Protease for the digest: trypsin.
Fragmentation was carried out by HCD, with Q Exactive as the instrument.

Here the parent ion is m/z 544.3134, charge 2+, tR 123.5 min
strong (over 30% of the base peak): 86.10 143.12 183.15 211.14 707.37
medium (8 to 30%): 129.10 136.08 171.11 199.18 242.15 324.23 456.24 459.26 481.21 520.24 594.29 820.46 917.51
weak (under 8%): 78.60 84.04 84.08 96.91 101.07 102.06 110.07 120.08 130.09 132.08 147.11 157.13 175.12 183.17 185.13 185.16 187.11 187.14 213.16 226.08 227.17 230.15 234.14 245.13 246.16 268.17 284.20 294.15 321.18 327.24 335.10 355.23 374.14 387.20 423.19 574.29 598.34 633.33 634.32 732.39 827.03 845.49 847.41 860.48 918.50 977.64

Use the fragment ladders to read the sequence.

Precursor (2+) at m/z 544.3134: neutral mass 1086.612 Da.

y series from the C-terminal end, starting value H2O + H+ (19.018):
y1 147.11: +128.09 = K
y2 234.14: +87.03 = S
y3 321.18: +87.04 = S
y4 481.21: +160.03 = C(+57.02)
y5 594.29: +113.08 = L/I
y6 707.37: +113.08 = L/I
y7 820.46: +113.09 = L/I
y8 917.51: +97.05 = P
Step from the final y ion to the whole peptide (MH+): 170.11 = possibly A + V, or G + L/I

b fragments, read from the N-terminus, starting with one proton (1.007):
b2 171.11: +170.10 = possibly A + V, or G + L/I
b3 268.17: +97.06 = P

So far the sequence reads [gap 170.10]PLLLC(cam)SSK, with masses in place of the unread parts. Read L as L or I.

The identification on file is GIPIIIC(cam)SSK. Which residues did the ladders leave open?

170.10: GI, 170.106 by calculation
The whole peptide comes to 1086.611 Da, against 1086.612 measured.

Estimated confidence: 0.99
Annotated peaks:
internal IP-CO 183.15
y(6) 707.37
a(2) 143.12
immonium L/I 86.10
internal IP 211.14
y(5) 594.29
b(2) 171.11
y(8) 2+ 459.26
y(4) 481.21
internal IPI 324.23
internal II-CO 199.18
y(7) 820.46
y(1)-H2O 129.10
y(8) 917.51
y(1) 147.11
y(3) 321.18
immonium K-NH3 84.08
internal II 227.17
y(1)-NH3 130.09
y(2) 234.14
internal C(cam)SS 335.10
b(3) 268.17
internal IIC(cam) 387.20